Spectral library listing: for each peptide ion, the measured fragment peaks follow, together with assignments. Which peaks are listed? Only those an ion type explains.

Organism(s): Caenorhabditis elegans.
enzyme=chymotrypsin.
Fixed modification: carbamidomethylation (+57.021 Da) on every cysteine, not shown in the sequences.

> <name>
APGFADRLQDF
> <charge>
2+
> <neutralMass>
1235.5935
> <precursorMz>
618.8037
m/z,Abund,assignment
120.080,13.9,imm(F)
127.087,3.5,internal-PG-CO
141.102,18.7,a2
155.082,19.8,internal-PG
166.086,8.7,y1
169.097,13.2,b2
177.102,4.0,internal-GF-CO
205.097,3.8,internal-GF
226.119,11.0,b3
242.150,2.1,internal-LQ
244.093,1.5,internal-QD
263.103,1.8,y2-H2O
276.135,1.0,internal-GFA
281.113,6.6,y2
302.150,9.3,internal-PGF
345.192,9.0,a4
357.176,1.1,internal-LQD
373.187,4.2,b4
391.161,3.0,y3-H2O
409.174,1.2,y3
488.214,2.6,internal-PGFAD
490.243,1.1,internal-FADR
513.278,2.8,internal-DRLQ
644.316,3.9,internal-PGFADR
660.346,1.5,y5-H2O
678.357,12.0,y5
715.354,3.1,b7
776.358,1.8,y6-NH3
793.384,14.3,y6
800.442,2.5,a8
828.444,1.2,b8
846.410,8.6,y7-H2O
864.421,46.0,y7
928.502,2.7,a9
956.496,3.4,b9
994.459,2.1,y8-NH3
1011.489,24.6,y8
1050.499,1.5,y9-H2O
1051.486,4.5,y9-NH3
1068.511,100.0,y9
1071.521,3.3,b10
1148.538,2.7,y10-NH3
1165.565,26.3,y10
$$$$
Assignment confidence: 0.99

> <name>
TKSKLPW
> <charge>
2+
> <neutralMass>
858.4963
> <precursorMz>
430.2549
m/z,Abund,assignment
159.092,5.9,imm(W)
183.149,1.6,internal-LP-CO
198.124,1.5,internal-KS-H2O
205.097,10.8,y1
211.144,2.2,internal-LP
216.134,8.1,internal-KS
230.150,7.0,b2
284.140,1.3,y2-H2O
299.172,2.0,b3-H2O
302.150,100.0,y2
311.208,9.7,internal-SKL-H2O
317.182,1.7,b3
329.219,9.0,internal-SKL
415.234,9.2,y3
426.272,2.8,internal-SKLP
445.277,2.1,b4
457.314,3.0,internal-KSKL
530.367,1.4,a5
540.351,8.0,b5-H2O
558.362,3.8,b5
630.361,7.5,y5
741.431,3.3,y6-NH3
758.457,3.8,y6
$$$$
Assignment confidence: 0.99

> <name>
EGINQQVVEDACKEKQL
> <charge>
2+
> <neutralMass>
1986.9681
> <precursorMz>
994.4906
m/z,Abund,assignment
187.071,32.8,b2
228.134,24.8,internal-IN
232.075,11.4,internal-AC
242.150,41.8,y2-H2O
243.109,54.2,internal-NQ
257.125,21.8,internal-QQ
257.161,9.8,internal-KQ
260.161,11.9,y2
272.161,9.8,a3
282.145,27.2,b3-H2O
289.133,41.2,internal-CK
300.155,17.4,b3
344.146,10.9,internal-VED
347.103,21.4,internal-DAC
356.193,9.6,internal-INQ
368.193,17.1,internal-EKQ-H2O
371.168,32.8,internal-NQQ
386.203,14.7,internal-EKQ
386.240,22.4,internal-KEK
388.256,33.3,y3
396.188,39.0,b4-H2O
413.215,16.7,internal-GINQ
415.182,11.7,internal-VEDA
418.176,16.3,internal-CKE
470.236,21.4,internal-NQQV
476.145,9.4,internal-EDAC
489.213,18.0,internal-ACKE
517.298,16.8,y4
524.247,59.5,b5-H2O
542.259,32.9,b5
546.272,16.4,internal-CKEK
645.395,43.5,y5
652.306,34.2,b6-H2O
670.319,13.7,b6
751.375,23.3,b7-H2O
769.385,17.0,b7
788.396,10.3,y6-NH3
805.426,29.2,y6
876.462,47.0,y7
991.489,38.4,y8
1102.522,18.8,y9-H2O
1120.531,73.9,y9
1201.594,9.3,y10-H2O
1202.575,16.8,y10-NH3
1219.600,100.0,y10
1301.638,12.2,y11-NH3
1318.667,57.3,y11
1428.712,13.8,y12-H2O
1429.699,43.7,y12-NH3
1446.729,24.1,y12
1556.777,13.9,y13-H2O
1557.757,17.3,y13-NH3
$$$$
Assignment confidence: 0.99

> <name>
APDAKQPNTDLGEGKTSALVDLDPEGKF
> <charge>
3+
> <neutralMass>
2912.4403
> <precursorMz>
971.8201
m/z,Abund,assignment
169.097,10.0,b2
186.124,56.5,internal-GK
187.071,4.1,internal-DA
199.108,13.2,internal-PE-CO
200.139,13.0,internal-AK
212.103,9.3,internal-PN
213.087,27.3,internal-PD
227.103,28.9,internal-PE
242.114,4.9,internal-TSA-H2O
244.093,4.1,internal-GEG
256.130,4.3,a3
260.124,4.3,internal-TSA
266.113,8.5,b3-H2O
272.161,4.5,internal-SAL
284.124,77.0,b3
294.181,14.6,y2
297.156,6.9,b6-H2O²⁺
315.166,8.0,internal-DAK
327.166,16.4,a4
328.199,4.2,internal-AKQ
342.130,6.8,internal-DPE
351.203,29.2,y3
355.161,27.6,b4
372.188,9.1,internal-GEGK
399.151,3.6,internal-DPEG
412.219,68.5,internal-PDAK
428.177,12.2,internal-PNTD
462.234,6.1,b9²⁺
480.245,7.5,y4
483.256,23.7,b5
540.277,13.3,internal-PDAKQ
559.288,7.4,y5-H2O
577.299,100.0,y5
593.305,29.6,b6-H2O
611.315,49.0,b6
692.326,12.8,y6
805.408,9.7,y7
822.410,4.1,b8
920.436,12.7,y8
1019.502,9.5,y9
1038.488,4.9,b10
1132.587,5.9,y10
1186.593,6.5,y11-NH3
1290.657,11.3,y12
1337.634,4.4,b13
1391.701,10.7,y13
1412.692,4.3,y27-H2O²⁺
$$$$
Assignment confidence: 0.99

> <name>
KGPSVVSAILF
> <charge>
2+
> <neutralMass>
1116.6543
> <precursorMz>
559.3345
m/z,Abund,assignment
120.081,26.5,imm(F)
166.087,41.8,y1
199.181,2.7,internal-IL-CO
227.176,1.8,internal-IL
258.145,1.0,internal-VSA
266.151,1.4,b3-NH3
272.161,1.6,internal-SAI
279.171,28.7,y2
328.193,1.2,b7²⁺
341.182,3.3,internal-GPSV
371.230,1.6,internal-VSAI
383.229,3.2,internal-PSVV
385.245,1.2,internal-SAIL
441.283,3.5,a5
451.267,3.6,b5-H2O
469.278,10.3,b5
540.352,2.2,a6
541.299,2.9,internal-PSVVSA
568.346,11.8,b6
637.368,20.7,b7-H2O
655.379,8.9,b7
698.421,7.0,a8
708.405,15.3,b8-H2O
726.415,89.5,b8
811.505,17.8,a9
821.490,9.4,b9-H2O
839.500,100.0,b9
924.589,3.2,a10
934.574,1.8,b10-H2O
952.584,12.2,b10
$$$$
Assignment confidence: 0.99

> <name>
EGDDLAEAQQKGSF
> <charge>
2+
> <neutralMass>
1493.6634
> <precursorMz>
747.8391
m/z,Abund,assignment
166.087,16.6,y1
169.061,11.0,b2-H2O
185.129,4.3,internal-LA
187.072,3.7,b2
200.104,14.1,internal-AQ
229.119,10.3,internal-DL
231.062,7.3,internal-DD
253.119,9.5,y2
257.125,10.3,internal-QQ
257.161,15.2,internal-QK
272.125,6.6,internal-AEA
284.089,43.4,b3-H2O
288.084,17.4,internal-GDD
300.156,5.6,internal-DLA
302.099,6.8,b3
328.163,16.2,internal-AQQ
344.146,4.2,internal-DDL
385.220,3.1,internal-QQK
399.116,100.0,b4-H2O
400.184,8.9,internal-AEAQ
401.215,3.9,internal-QKGS
415.184,3.0,internal-DDLA
417.127,24.5,b4
420.225,7.0,y4-H2O
429.202,3.1,internal-DLAE
456.258,4.0,internal-AQQK
457.206,6.3,internal-EAQQ
502.217,20.9,a5
512.201,33.3,b5-H2O
530.211,8.1,b5
548.285,16.4,y5-H2O
566.295,21.9,y5
573.254,5.1,a6
583.238,18.1,b6-H2O
601.249,7.3,b6
676.344,13.8,y6-H2O
694.354,7.2,y6
712.280,5.9,b7-H2O
765.391,28.9,y7
876.423,9.5,y8-H2O
894.435,20.7,y8
947.461,4.6,y9-H2O
965.471,29.2,y9
1078.555,3.8,y10
$$$$
Assignment confidence: 0.99